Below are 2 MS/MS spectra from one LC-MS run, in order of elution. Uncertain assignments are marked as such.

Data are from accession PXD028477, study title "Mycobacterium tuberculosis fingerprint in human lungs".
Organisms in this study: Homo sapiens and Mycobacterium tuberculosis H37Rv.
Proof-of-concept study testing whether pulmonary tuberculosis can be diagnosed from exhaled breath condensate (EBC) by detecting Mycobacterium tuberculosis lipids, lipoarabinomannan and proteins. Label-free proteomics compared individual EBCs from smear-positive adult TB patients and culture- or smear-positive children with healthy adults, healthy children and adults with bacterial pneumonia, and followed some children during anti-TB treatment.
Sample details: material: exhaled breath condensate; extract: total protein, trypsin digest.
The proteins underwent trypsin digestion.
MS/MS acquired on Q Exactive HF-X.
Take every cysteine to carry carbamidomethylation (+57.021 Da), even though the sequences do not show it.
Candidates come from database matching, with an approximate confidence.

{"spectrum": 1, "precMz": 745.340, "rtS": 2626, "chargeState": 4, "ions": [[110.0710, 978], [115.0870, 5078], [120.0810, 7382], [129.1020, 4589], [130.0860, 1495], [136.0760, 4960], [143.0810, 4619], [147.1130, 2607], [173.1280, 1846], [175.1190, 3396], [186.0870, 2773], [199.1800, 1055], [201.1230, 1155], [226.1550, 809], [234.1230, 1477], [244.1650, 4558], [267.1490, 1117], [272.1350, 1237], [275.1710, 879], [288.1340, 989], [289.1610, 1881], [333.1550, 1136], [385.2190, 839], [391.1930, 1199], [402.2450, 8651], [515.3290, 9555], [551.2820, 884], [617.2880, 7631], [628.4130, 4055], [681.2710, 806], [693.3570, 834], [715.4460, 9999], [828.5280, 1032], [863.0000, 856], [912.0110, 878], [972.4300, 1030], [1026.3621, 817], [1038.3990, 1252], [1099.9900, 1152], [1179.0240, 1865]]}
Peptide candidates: unidentified

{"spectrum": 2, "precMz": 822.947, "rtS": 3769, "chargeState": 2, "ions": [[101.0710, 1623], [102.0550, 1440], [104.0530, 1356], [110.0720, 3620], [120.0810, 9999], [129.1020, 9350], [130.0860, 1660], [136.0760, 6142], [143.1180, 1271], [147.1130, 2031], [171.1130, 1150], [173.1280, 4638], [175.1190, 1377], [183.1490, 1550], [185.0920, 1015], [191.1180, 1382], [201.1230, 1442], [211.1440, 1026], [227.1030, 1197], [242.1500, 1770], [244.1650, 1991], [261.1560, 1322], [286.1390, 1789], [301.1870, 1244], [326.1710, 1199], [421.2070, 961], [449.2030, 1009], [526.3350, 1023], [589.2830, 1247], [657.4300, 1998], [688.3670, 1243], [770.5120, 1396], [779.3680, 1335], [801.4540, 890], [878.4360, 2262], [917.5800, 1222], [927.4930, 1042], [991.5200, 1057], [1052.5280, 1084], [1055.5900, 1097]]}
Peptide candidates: not identified